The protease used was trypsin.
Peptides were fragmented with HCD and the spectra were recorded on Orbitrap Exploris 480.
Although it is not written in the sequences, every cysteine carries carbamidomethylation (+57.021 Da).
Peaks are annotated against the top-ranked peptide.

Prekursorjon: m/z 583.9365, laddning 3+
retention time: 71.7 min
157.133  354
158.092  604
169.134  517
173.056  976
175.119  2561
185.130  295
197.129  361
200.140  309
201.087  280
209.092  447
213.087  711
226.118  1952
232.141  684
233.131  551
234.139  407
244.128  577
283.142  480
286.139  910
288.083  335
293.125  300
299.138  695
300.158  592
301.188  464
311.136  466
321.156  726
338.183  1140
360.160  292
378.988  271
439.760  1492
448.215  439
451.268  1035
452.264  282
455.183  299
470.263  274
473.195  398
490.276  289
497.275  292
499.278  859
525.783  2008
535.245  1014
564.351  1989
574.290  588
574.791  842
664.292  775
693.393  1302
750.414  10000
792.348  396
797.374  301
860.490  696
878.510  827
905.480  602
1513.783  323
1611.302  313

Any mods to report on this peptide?
No reportable modification.

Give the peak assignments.
mz,ion
175.119,y1
232.141,y2
448.215,y4
535.245,y5
664.292,y6
792.348,y7
286.139,b3
470.263,b5
158.092,y1-NH3

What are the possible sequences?
LGDIAPDFEQESSEGR
Reliability: near certain, 99%
Competing matches: n/a

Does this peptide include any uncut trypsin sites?
No.

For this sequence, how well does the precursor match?
The theoretical value, m/z 583.9357, yields a relative error of +1.3 ppm.

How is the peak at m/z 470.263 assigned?
Peak m/z 470.263 -> b5: the first 5 residues (LGDIA), charge 1+.

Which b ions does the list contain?
b3 and b5.